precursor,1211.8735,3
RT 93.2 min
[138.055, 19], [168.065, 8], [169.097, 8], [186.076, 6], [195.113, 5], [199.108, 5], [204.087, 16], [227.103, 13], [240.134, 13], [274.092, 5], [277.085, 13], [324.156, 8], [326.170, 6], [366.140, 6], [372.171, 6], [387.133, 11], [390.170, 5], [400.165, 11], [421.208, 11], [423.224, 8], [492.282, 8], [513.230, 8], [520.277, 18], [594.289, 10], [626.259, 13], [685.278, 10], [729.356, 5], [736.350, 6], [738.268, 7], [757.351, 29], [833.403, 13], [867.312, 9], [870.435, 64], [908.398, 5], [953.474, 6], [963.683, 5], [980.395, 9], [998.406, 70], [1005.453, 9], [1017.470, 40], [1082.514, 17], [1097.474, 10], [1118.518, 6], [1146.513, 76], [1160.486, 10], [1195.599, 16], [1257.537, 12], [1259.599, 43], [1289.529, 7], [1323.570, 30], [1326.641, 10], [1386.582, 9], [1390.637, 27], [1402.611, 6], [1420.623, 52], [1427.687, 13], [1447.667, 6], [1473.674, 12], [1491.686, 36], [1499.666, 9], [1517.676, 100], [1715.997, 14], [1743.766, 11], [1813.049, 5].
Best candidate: (+304.21)-C(+57.02)EYLM(+15.99)ELMTPAAC(+57.02)PEPPPEVPTDGDHDEL
Match probability: 99%
Elemental formula: C149[13C]7H238N34[15N]2O55S4 | Calculated monoisotopic mass: 3632.5992 Da | Explained intensity: 82% | Bond coverage: 16 of 28 | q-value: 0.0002 | Protein: Glucosidase 2 subunit beta (Prkcsh, F7EM53) | Residues: 497-525 | Precursor neutral mass: 3632.599 Da
Peak annotations: 1517.676 -> y14; 1146.513 -> b6; 998.406 -> y9; 870.435 -> b4; 1420.623 -> y13; 1259.599 -> b7; 1017.470 -> b5; 1491.686 -> b9; 1323.570 -> y12; 757.351 -> b3; 1390.637 -> b8; 520.277 -> internal PPPEV; 1082.514 -> b6-64; 1195.599 -> b7-64; 1427.687 -> b9-64; 227.103 -> internal PE; 277.085 -> internal M(+15.99)E; 240.134 -> internal PAA; 626.259 -> internal PAAC(+57.02)PE; 1473.674 -> b9-18; 1743.766 -> y16; 387.133 -> internal C(+57.02)PE; 421.208 -> internal PEPP; 400.165 -> internal PAAC(+57.02); 1097.474 -> y10; 1326.641 -> b8-64; 685.278 -> y6; 594.289 -> b2; 980.395 -> y9-18; 1499.666 -> y14-18; 169.097 -> internal PA; 324.156 -> internal PEP; 513.230 -> y4; 423.224 -> internal PPEV; 953.474 -> b5-64; 1402.611 -> y13-18; 1118.518 -> a6; 326.170 -> internal PEV; 390.170 -> internal LM(+15.99)E; 199.108 -> internal TP; 195.113 -> internal PP; 729.356 -> a3

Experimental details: The biological material was derived from Rattus norvegicus. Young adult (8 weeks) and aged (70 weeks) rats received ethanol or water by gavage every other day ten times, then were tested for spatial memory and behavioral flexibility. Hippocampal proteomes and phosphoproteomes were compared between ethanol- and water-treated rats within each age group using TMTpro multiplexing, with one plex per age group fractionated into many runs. Hippocampus homogenized in 8 M urea/HEPES by sonication, reduced with TCEP, alkylated with iodoacetamide, trypsin digested; TMTpro labelled, fractionated, phosphopeptides enriched for phospho runs; analysed on Q Exactive HF. Experimental condition: material: hippocampus; time: young adult (8 weeks old at start); tmt mix: ethanol gavage and water gavage rats; fraction: 16. Cleaved with trypsin. MS used: Q Exactive HF.